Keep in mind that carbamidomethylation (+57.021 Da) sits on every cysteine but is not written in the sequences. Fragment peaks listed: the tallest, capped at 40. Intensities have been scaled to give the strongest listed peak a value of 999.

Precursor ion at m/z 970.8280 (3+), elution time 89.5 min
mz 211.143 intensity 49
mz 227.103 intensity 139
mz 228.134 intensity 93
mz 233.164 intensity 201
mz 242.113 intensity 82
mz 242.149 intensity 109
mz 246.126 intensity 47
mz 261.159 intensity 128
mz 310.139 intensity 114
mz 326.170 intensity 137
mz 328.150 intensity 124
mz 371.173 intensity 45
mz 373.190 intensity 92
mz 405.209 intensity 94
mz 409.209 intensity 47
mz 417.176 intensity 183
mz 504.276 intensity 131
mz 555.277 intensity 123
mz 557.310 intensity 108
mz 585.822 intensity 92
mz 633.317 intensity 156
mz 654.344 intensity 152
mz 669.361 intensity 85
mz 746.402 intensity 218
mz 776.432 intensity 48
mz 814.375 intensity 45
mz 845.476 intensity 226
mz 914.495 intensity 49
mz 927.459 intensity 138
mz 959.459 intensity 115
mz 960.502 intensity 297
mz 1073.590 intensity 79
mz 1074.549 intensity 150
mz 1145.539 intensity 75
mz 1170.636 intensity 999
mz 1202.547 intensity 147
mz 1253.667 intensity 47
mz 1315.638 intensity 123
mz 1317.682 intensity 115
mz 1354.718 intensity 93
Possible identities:
1. FLPETVQVCLFSATM(+15.99)PLDVLEVTER: near certain
Modifications: oxidation on M15; Elemental formula: C130H208N30O41S2; Calculated mass: 2909.4555 Da; Explained intensity: 76%; Cleavages seen: 12 of 24
Annotated peaks:
mz 211.143 intensity 49 (internal LP)
mz 227.103 intensity 139 (internal PE)
mz 228.134 intensity 93 (internal VQ)
mz 233.164 intensity 201 (a(2)+)
mz 242.113 intensity 82 (none)
mz 242.149 intensity 109 (none)
mz 246.126 intensity 47 (none)
mz 261.159 intensity 128 (b(2)+)
mz 310.139 intensity 114 (internal PET-H2O)
mz 326.170 intensity 137 (internal PLD)
mz 328.150 intensity 124 (internal PET)
mz 371.173 intensity 45 (none)
mz 373.190 intensity 92 (internal VCL)
mz 405.209 intensity 94 (y(3)+)
mz 409.209 intensity 47 (none)
mz 417.176 intensity 183 (none)
mz 504.276 intensity 131 (y(4)+)
mz 555.277 intensity 123 (internal PETVQ)
mz 557.310 intensity 108 (none)
mz 585.822 intensity 92 (y(10)++)
mz 633.317 intensity 156 (y(5)+)
mz 654.344 intensity 152 (internal PETVQV)
mz 669.361 intensity 85 (b(6)-H2O+)
mz 746.402 intensity 218 (y(6)+)
mz 776.432 intensity 48 (none)
mz 814.375 intensity 45 (none)
mz 845.476 intensity 226 (y(7)+)
mz 914.495 intensity 49 (b(8)+)
mz 927.459 intensity 138 (none)
mz 959.459 intensity 115 (none)
mz 960.502 intensity 297 (y(8)+)
mz 1073.590 intensity 79 (y(9)+)
mz 1074.549 intensity 150 (b(9)+)
mz 1145.539 intensity 75 (none)
mz 1170.636 intensity 999 (y(10)+)
mz 1202.547 intensity 147 (none)
mz 1253.667 intensity 47 (y(11)-CH4SO+)
mz 1315.638 intensity 123 (none)
mz 1317.682 intensity 115 (y(11)+)
mz 1354.718 intensity 93 (y(12)-CH4SO+)

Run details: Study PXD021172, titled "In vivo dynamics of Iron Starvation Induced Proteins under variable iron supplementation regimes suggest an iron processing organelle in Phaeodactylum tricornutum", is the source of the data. The sample material stems from Phaeodactylum tricornutum. The sample: material: cells. Proteins were subjected to digestion with trypsin. Spectra from Q Exactive Plus.